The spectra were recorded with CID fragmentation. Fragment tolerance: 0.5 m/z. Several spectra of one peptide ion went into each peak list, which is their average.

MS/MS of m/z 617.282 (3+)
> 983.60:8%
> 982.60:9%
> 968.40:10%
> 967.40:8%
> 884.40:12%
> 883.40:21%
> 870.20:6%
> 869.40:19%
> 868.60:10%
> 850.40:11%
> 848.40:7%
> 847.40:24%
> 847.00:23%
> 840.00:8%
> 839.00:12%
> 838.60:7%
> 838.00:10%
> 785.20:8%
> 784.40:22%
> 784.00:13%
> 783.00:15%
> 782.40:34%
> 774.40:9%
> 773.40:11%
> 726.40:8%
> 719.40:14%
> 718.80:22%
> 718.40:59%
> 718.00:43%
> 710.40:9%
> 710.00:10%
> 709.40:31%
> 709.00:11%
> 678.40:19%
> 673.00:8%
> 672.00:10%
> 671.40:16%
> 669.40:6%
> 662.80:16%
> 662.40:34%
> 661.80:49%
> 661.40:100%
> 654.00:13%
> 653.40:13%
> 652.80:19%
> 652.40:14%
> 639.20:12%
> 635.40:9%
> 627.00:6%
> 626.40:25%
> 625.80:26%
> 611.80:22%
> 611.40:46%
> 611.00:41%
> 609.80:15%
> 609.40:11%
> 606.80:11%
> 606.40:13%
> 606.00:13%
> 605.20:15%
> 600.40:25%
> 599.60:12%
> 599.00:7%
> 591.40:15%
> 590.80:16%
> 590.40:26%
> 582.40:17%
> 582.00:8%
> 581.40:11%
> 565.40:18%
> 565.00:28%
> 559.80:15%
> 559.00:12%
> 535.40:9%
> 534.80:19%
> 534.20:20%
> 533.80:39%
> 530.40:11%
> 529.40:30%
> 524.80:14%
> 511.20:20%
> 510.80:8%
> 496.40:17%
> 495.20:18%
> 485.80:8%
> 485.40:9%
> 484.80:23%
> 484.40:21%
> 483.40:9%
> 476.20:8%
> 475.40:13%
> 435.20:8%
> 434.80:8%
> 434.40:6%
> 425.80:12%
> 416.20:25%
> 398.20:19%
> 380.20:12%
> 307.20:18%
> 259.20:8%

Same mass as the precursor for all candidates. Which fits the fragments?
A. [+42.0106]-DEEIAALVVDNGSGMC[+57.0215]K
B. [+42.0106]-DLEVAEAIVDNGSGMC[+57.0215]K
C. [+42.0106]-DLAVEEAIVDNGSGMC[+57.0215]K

A
b and y ions matched: 22 for A, 11 for B and 11 for C.

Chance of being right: 99%
Identified fragments: 259.20: a2 | 307.20: y2 | 398.20: b3-H2O | 416.20: b3 | 434.80: y8²⁺ | 484.40: y9²⁺ | 495.20: y4 | 529.40: b4 | 530.40: b4 iso1 | 533.80: y10²⁺ | 590.40: y11²⁺ | 600.40: b5 | 611.40: precursor-H2O³⁺ | 639.20: y6 | 661.40: y13²⁺ | 669.40: b13-H2O²⁺ | 671.40: b6 | 678.40: b13²⁺ | 718.00: y14²⁺ | 782.40: y15²⁺ | 784.40: b7 | 847.00: y16²⁺ | 883.40: b8 | 884.40: b8 iso1 | 967.40: y9 | 982.60: b9